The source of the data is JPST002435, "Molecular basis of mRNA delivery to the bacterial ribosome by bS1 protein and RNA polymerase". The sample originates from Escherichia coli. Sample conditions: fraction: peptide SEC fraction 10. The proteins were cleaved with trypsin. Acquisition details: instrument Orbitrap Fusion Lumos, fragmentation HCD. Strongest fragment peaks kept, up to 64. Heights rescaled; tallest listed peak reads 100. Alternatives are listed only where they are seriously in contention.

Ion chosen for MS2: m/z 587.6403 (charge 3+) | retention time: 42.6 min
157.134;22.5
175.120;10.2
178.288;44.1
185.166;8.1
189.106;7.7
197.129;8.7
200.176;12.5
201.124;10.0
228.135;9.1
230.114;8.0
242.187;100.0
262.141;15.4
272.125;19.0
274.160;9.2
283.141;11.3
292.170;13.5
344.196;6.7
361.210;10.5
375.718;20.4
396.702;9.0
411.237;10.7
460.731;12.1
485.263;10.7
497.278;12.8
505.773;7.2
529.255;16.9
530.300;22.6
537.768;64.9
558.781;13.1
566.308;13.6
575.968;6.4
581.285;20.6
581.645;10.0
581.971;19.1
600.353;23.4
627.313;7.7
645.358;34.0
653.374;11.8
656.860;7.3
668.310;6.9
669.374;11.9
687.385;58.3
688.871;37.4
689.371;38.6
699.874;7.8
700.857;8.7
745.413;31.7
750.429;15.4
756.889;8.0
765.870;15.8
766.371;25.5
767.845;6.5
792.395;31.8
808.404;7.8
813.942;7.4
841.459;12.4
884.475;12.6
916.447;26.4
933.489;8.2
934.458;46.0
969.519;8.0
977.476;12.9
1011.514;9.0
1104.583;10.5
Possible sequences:
* KPQFVSPGQM(ox)GNIVDK, near certain
PTMs: oxidation on M10; Calculated mass: 1759.8927 Da; Share of listed intensity explained: 38%; Bond coverage: 8 of 15; Protein: 2-dehydro-3-deoxyphosphooctonate aldolase (kdsA, Q8XDE7); Observed mass: 1759.899 Da
What each peak is: {"y_2+": 262.141, "int PGQ": 283.141, "b_5-NH3++": 292.170, "b_6++": 344.196, "y_3+": 361.210, "y_7++": 396.702, "y_8++": 460.731, "b_9++": 485.263, "y_10-CH4SO++": 505.773, "y_10-NH3++": 529.255, "y_10++": 537.768, "b_10++": 558.781, "precursor-CH4SO+++": 566.308, "y_11++": 581.285, "b_5+": 600.353, "y_6+": 645.358, "b_6-H2O+": 669.374, "b_6+": 687.385, "b_13++": 700.857, "y_7+": 792.395, "y_15-NH3++": 808.404, "b_8+": 841.459, "b_9+": 969.519, "y_9+": 977.476}